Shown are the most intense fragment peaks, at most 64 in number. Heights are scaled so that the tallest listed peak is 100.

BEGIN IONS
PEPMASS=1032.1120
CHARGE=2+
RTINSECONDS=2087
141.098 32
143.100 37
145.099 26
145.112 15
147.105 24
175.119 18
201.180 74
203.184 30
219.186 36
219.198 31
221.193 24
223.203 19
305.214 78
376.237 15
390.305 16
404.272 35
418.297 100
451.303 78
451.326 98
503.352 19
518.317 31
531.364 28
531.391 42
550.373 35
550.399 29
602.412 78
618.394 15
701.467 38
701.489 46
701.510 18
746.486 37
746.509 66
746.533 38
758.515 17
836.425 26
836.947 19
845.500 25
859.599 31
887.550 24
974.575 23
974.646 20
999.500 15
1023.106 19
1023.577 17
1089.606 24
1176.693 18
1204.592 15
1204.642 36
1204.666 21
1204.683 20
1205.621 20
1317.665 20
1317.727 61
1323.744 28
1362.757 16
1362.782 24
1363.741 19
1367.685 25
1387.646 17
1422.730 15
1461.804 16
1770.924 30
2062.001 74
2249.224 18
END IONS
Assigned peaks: 451.326 y1, 746.509 y4, 859.599 y5, 1176.693 y8, 1362.757 y10, 1461.804 y11, 418.297 b1, 531.391 b2, 602.412 b3, 701.489 b4, 758.515 b5, 887.550 b6, 974.575 b7, 1089.606 b8, 1204.642 b9, 1317.727 b10, 390.305 a1, 1023.106 p-H2O^2+, 305.214 cleaved tag
Best match: (itraq8)-LLAVGESDDIPVVK(itraq8)
P(correct): 0.99
Mods: an iTRAQ 8-plex tag on the N-terminus and an iTRAQ 8-plex tag on K14 | Monoisotopic mass: 2062.2135 Da | Matched intensity: 39% | Observed mass: 2062.209 Da | Residues whose order the peaks leave open: P11-V13

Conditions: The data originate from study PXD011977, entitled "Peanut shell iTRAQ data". The sample was taken from Arachis hypogaea. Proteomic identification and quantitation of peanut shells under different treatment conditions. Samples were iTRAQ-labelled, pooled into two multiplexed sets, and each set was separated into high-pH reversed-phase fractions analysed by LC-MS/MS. Sample details: run type: fraction series; material: shell; extract: high-pH reversed-phase peptide fraction; itraq channels: mixed treatment conditions. Digest: trypsin. Measured on TripleTOF 5600.